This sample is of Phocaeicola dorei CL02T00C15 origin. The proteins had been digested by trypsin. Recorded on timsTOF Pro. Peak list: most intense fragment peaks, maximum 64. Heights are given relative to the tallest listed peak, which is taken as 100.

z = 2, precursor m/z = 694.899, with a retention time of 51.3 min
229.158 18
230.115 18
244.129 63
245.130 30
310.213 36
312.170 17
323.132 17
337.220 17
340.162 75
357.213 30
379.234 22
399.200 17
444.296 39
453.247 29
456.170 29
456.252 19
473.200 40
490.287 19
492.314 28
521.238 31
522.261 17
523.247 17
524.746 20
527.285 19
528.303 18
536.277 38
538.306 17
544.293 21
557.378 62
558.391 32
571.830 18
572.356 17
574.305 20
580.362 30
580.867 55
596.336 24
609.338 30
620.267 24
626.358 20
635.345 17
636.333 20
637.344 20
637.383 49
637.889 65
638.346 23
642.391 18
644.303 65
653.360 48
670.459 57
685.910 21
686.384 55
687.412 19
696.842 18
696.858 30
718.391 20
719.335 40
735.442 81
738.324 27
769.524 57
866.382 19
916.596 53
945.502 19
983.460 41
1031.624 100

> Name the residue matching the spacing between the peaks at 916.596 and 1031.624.
Subtraction gives 115.028, which matches the residue mass of aspartate (D) (115.027).

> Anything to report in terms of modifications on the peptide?
None.

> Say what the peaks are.
mz,ion
340.162,b3-H2O
444.296,y4
456.170,b4-NH3
473.200,b4
557.378,y5
580.362,y10^2
620.267,b5
637.383,y11^2
637.889,y11^2+i
670.459,y6
686.384,parent-NH3^2
719.335,b6
769.524,y7
916.596,y8
945.502,b8
1031.624,y9

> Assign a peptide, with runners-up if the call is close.
DNKDFVLLVIGR (high, 99%)

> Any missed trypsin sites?
1; cleavage was missed after K3.